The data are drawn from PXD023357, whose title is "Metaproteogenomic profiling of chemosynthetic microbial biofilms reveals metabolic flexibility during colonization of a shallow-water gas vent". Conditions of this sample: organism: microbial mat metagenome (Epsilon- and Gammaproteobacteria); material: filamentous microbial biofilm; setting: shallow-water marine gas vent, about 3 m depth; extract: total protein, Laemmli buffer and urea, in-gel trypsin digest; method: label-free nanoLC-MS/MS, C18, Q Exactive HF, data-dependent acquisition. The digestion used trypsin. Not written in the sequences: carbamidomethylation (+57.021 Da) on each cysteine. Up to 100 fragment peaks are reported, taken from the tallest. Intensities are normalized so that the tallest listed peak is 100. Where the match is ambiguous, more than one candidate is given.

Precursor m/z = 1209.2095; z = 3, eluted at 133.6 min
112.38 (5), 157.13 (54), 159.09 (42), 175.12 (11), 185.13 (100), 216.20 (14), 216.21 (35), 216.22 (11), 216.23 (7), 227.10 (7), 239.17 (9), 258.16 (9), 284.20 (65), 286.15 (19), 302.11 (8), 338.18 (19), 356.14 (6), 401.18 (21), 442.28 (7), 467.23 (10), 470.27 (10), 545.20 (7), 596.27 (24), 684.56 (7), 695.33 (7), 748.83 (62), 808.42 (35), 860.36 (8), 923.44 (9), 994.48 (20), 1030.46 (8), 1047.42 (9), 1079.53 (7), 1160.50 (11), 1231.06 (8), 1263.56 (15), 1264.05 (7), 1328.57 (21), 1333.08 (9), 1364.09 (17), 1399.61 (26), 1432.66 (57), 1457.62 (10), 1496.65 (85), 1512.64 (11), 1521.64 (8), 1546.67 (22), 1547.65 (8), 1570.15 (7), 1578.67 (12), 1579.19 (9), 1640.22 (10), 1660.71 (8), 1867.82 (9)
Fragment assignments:
185.13	b2
1496.65	y12
284.20	b3
748.83	y12²⁺
157.13	a2
159.09	Imm-W
1399.61	y11
596.27	y4
1328.57	y22²⁺
401.18	internal VWD
338.18	y2
286.15	internal VW
1364.09	y23²⁺
1578.67	y27²⁺
1512.64	y26-NH3²⁺
175.12	y1
470.27	b4
467.23	y3
258.16	internal VW-CO
1867.82	y15
302.11	internal WD
1570.15	y27-NH3²⁺
442.28	a4
545.20	internal WDQD
227.10	internal PE
Possible sequences: {"AIVWDQDAAMGSNYHVEEIPEDMVEISET[+27.9949]YR": "tentative"}